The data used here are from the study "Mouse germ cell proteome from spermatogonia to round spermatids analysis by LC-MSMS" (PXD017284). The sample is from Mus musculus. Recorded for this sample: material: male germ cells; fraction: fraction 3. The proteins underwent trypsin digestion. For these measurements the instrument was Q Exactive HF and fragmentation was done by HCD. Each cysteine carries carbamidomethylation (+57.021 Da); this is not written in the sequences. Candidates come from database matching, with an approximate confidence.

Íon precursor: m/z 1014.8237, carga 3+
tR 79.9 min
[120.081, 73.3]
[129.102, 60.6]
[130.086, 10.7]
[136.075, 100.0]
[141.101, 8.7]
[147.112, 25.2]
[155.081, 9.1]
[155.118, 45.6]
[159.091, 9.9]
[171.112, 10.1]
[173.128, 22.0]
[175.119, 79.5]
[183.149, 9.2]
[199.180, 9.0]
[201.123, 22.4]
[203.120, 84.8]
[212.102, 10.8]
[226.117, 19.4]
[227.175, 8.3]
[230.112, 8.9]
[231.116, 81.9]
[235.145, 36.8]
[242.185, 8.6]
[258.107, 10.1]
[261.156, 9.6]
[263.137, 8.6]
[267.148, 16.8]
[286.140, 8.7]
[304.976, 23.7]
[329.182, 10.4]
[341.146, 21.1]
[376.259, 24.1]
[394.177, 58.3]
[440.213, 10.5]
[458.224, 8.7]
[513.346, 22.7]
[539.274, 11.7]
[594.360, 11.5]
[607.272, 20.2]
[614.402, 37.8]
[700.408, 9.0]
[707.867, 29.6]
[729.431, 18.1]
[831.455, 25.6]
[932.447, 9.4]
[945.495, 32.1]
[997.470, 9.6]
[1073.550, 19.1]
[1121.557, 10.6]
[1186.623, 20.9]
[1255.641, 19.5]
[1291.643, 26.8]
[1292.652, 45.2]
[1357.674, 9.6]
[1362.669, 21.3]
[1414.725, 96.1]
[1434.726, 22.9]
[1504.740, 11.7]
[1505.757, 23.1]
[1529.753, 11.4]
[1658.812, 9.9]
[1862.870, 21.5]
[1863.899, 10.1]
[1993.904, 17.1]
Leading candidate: VMYVEGTAVVMGFEDPMLQTDDTPIKR
Confidence: firm
Modified residues: none; Molecular formula: C133H212N32O43S3; Calculated monoisotopic mass: 3041.4548 Da; Bonds covered: 14 of 26; Species: Mus musculus
Annotated peaks: imm. F 120.081; imm. Y 136.075; int(AV) 171.112; y1 175.119; a2 203.120; int(QT-H2O) 212.102; int(QT) 230.112; b2 231.116; int(YV-CO) 235.145; int(IK) 242.185; int(YV) 263.137; int(VEG) 286.140; int(GTAV) 329.182; b3 394.177; int(LQTD) 458.224; y4 513.346; y5 614.402; y12++ 707.867; y6 729.431; b9-H2O 932.447; y8 945.495; y17++ 997.470; y9 1073.550; y10 1186.623; y12 1414.725; y13 1529.753; y14 1658.812; y16 1862.870; y17 1993.904